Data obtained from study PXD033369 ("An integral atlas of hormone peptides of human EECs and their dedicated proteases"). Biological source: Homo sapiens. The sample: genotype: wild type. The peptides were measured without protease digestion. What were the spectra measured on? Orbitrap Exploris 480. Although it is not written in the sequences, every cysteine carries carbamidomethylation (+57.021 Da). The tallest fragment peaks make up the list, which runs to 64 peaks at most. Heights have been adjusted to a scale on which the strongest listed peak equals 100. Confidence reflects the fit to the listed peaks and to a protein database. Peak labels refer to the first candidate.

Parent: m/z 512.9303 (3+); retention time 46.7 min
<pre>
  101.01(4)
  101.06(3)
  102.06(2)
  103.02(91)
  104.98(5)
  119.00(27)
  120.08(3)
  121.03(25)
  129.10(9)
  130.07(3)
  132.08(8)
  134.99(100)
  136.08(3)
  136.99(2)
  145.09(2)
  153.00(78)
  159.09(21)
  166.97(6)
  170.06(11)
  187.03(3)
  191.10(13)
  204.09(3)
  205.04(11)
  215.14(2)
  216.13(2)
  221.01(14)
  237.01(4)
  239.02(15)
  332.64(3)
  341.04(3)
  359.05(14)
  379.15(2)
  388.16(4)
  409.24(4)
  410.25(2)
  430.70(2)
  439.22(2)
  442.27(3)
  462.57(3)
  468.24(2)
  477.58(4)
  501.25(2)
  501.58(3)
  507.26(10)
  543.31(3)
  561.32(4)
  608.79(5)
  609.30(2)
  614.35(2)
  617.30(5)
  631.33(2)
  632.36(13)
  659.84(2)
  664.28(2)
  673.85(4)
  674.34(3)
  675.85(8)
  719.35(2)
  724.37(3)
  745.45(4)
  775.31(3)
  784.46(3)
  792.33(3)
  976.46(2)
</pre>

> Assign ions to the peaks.
* 191.10 = y2
* 561.32 = y5
* 632.36 = y6
* 745.45 = y7
* 675.85 = y12^2+
* 664.28 = b5
* 332.64 = b5^2+
* 792.33 = b6
* 976.46 = b8
* 617.30 = b10^2+
* 673.85 = b11^2+
* 724.37 = b12^2+
* 543.31 = y5-18
* 614.35 = y6-18
* 775.31 = b6-17
* 388.16 = b6-17^2+
* 608.79 = b10-17^2+
* 507.26 = prec-17^3+
* 102.06 = E immonium
* 159.09 = W immonium

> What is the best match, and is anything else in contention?
WSKM[+15.9949]DQLAKELTA (very strong)

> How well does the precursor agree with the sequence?
Theoretical m/z = 512.9291, thus error = +2.4 ppm.

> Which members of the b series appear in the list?
b5, b6, b8, b10, b11 and b12.